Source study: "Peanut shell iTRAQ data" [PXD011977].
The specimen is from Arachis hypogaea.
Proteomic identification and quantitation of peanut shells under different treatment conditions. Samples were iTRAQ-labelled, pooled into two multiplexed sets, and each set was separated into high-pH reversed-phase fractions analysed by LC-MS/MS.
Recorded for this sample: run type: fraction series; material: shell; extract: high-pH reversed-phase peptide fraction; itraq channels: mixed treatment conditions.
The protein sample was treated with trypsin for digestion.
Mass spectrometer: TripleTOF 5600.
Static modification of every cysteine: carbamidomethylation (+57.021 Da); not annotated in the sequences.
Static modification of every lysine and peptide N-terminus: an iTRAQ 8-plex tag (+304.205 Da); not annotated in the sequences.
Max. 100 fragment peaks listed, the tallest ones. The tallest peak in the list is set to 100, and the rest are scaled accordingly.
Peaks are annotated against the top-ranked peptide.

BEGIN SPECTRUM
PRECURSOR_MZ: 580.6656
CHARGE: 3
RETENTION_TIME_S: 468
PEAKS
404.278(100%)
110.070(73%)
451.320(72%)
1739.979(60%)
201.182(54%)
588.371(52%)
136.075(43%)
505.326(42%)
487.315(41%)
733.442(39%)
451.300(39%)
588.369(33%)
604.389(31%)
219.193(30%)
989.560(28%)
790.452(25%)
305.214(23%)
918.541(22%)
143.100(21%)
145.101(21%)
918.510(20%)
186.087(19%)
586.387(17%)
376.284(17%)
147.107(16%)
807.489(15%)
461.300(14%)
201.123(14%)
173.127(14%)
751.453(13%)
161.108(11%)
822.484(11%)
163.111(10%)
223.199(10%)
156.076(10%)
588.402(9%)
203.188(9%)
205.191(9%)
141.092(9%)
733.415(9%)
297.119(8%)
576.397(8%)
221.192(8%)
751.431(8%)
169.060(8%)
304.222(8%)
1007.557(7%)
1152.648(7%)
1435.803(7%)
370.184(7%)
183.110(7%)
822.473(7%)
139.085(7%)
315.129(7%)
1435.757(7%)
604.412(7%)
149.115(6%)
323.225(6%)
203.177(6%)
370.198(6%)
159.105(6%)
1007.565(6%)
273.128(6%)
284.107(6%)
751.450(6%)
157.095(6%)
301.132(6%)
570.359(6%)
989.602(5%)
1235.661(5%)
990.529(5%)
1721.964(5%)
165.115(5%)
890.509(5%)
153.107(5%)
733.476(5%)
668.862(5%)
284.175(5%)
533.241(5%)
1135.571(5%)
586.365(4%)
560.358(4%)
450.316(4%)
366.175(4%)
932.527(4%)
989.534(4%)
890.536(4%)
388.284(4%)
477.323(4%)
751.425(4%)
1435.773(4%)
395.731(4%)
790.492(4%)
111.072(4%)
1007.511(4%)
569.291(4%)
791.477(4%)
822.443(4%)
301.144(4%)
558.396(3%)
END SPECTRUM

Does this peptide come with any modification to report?
No reportable modification.

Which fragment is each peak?
110.07 -> immonium H; 111.07 -> immonium H iso1; 136.08 -> immonium Y; 173.13 -> int(TV-CO); 183.11 -> int(TV-H2O); 186.09 -> int(GQ); 201.12 -> int(TV); 297.12 -> int(EGQ-H2O); 315.13 -> int(EGQ); 376.28 -> a_1; 404.28 -> b_1; 451.32 -> y_1; 477.32 -> a_2; 487.32 -> b_2-H2O; 505.33 -> b_2; 570.36 -> y_2-H2O; 576.40 -> a_3; 586.39 -> b_3-H2O; 588.37 -> y_2; 604.39 -> b_3; 668.86 -> y_9++; 733.44 -> b_4; 751.43 -> y_3; 790.45 -> b_5; 822.47 -> y_4; 918.51 -> b_6; 989.56 -> b_7; 990.53 -> y_6-NH3; 1007.56 -> y_6; 1135.57 -> b_8-NH3; 1235.66 -> y_8; 1739.98 -> parent

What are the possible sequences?
VTVEGQAYHK - very high

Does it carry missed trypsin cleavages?
Missed cleavages: none.

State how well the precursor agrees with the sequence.
Error -4.5 ppm vs. calculated m/z 580.6682.